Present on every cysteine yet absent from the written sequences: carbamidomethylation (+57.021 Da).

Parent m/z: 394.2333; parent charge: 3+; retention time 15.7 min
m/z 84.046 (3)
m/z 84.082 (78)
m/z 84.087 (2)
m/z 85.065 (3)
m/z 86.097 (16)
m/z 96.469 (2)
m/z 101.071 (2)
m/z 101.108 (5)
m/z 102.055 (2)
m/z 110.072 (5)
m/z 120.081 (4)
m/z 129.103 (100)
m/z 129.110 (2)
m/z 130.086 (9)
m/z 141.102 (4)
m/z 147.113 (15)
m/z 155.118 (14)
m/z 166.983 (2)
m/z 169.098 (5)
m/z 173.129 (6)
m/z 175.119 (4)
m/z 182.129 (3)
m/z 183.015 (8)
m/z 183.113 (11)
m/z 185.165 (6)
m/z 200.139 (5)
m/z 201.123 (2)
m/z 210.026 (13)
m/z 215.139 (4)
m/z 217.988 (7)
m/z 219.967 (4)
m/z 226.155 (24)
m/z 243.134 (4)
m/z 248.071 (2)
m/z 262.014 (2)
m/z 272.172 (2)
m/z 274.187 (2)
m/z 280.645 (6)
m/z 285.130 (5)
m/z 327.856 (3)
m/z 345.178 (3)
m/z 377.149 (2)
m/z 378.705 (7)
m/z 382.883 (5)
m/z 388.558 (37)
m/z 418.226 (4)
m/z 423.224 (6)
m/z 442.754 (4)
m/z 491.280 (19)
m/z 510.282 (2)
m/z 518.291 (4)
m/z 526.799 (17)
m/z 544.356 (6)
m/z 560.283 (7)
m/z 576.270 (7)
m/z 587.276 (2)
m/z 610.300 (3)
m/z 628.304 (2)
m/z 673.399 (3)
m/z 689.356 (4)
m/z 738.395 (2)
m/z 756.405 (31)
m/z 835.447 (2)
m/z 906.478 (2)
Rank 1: KAPKPVHFEK (99%)
Precursor mass error: +1.4 ppm; Matched intensity: 67%; Stretches of unproven order: P5-V6, F8-E9
Fragment ions: 84.046 is imm. E-H2O; 84.082 is imm. K-NH3; 101.108 is a1+; 102.055 is imm. E; 110.072 is imm. H; 120.081 is imm. F; 129.103 is y1-H2O+; 130.086 is y1-NH3+; 147.113 is y1+; 182.129 is b2-H2O+; 183.113 is b2-NH3+; 200.139 is b2+; 280.645 is y4++; 327.856 is y8+++; 378.705 is y6++; 388.558 is p-NH3+++; 423.224 is y3+; 442.754 is y7++; 491.280 is y8++; 518.291 is y9-NH3++; 526.799 is y9++; 560.283 is y4+; 610.300 is internal PVHFE; 738.395 is y6-H2O+; 756.405 is y6+

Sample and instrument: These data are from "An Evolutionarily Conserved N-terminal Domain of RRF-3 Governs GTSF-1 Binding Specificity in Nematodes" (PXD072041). Organisms in this study: Caenorhabditis briggsae and Pristionchus pacificus. enzyme=trypsin. Which instrument and fragmentation? Q Exactive Plus and HCD.